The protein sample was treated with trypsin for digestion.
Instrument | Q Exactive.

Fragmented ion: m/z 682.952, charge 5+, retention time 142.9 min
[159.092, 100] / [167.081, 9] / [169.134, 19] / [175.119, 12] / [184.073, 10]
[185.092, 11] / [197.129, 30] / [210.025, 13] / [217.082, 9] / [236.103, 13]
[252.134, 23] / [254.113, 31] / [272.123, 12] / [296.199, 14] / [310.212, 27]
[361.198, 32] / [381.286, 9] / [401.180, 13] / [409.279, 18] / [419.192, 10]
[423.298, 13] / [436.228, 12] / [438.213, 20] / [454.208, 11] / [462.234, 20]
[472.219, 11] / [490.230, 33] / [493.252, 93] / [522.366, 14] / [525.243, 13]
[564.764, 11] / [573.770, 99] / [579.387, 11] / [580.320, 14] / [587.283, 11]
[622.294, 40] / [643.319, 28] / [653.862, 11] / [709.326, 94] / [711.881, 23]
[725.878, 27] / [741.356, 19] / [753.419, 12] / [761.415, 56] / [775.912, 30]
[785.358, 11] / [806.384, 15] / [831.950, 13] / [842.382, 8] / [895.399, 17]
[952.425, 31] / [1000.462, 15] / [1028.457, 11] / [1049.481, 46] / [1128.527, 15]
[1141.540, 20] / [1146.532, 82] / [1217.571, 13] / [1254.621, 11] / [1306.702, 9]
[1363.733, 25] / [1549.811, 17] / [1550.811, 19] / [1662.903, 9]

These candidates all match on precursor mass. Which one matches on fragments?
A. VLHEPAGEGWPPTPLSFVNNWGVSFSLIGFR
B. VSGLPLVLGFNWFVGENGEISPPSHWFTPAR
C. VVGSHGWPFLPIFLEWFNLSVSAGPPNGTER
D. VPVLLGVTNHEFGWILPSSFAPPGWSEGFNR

D.

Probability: 0.99
Ions assigned: 159.092 -> imm. W | 167.081 -> int(PS-H2O) | 169.134 -> a2 | 175.119 -> y1 | 185.092 -> int(PS) | 197.129 -> b2 | 217.082 -> int(SE) | 252.134 -> int(PPG) | 254.113 -> int(PSS-H2O) | 272.123 -> int(PSS) | 296.199 -> b3 | 310.212 -> int(PVL) | 381.286 -> a4 | 409.279 -> b4 | 419.192 -> int(PSSF) | 423.298 -> int(PVLL) | 436.228 -> y3 | 438.213 -> int(PPGW) | 490.230 -> int(PSSFA) | 493.252 -> y4 | 522.366 -> b5 | 525.243 -> y9²⁺ | 564.764 -> y10-H2O²⁺ | 573.770 -> y10²⁺ | 579.387 -> b6 | 580.320 -> b11²⁺ | 587.283 -> int(PSSFAP) | 622.294 -> y5 | 653.862 -> b12²⁺ | 709.326 -> y6 | 831.950 -> b15²⁺ | 895.399 -> y7 | 952.425 -> y8 | 1049.481 -> y9 | 1128.527 -> y10-H2O | 1146.532 -> y10 | 1217.571 -> y11 | 1306.702 -> b12 | 1363.733 -> b13 | 1549.811 -> b14 | 1550.811 -> b14 isotope | 1662.903 -> b15